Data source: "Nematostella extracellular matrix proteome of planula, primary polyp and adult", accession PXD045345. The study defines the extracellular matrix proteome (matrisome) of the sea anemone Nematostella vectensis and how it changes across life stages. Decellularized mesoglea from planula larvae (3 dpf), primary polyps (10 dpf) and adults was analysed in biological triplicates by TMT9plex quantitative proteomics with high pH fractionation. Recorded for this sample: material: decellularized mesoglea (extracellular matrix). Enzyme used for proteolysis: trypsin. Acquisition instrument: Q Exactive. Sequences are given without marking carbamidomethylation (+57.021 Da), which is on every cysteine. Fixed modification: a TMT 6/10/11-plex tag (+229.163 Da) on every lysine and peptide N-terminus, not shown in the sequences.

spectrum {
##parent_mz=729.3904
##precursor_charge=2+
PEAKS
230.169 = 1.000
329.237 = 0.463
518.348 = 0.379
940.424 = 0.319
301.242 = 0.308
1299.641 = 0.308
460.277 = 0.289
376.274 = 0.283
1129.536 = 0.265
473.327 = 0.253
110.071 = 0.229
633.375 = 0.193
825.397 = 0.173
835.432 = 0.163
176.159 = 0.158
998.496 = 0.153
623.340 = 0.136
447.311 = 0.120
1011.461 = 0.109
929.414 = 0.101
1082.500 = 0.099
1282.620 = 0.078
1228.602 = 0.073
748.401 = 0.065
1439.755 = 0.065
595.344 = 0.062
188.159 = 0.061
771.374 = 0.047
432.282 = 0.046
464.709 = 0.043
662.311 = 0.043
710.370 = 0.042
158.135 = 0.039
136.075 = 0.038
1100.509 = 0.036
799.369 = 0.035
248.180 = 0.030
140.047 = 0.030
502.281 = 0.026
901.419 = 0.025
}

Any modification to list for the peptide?
Nope.

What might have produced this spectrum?
VMYSDDAAK
Est. probability: 99%

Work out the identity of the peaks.
| m/z | ion |
|---|---|
| 136.075 | immonium Y |
| 230.169 | cleaved tag |
| 301.242 | a1 |
| 329.237 | b1 |
| 376.274 | y1 |
| 432.282 | a2 |
| 447.311 | y2 |
| 460.277 | b2 |
| 518.348 | y3 |
| 595.344 | a3 |
| 623.340 | b3 |
| 633.375 | y4 |
| 710.370 | b4 |
| 748.401 | y5 |
| 825.397 | b5 |
| 835.432 | y6 |
| 940.424 | b6 |
| 998.496 | y7 |
| 1011.461 | b7 |
| 1082.500 | b8 |
| 1129.536 | y8 |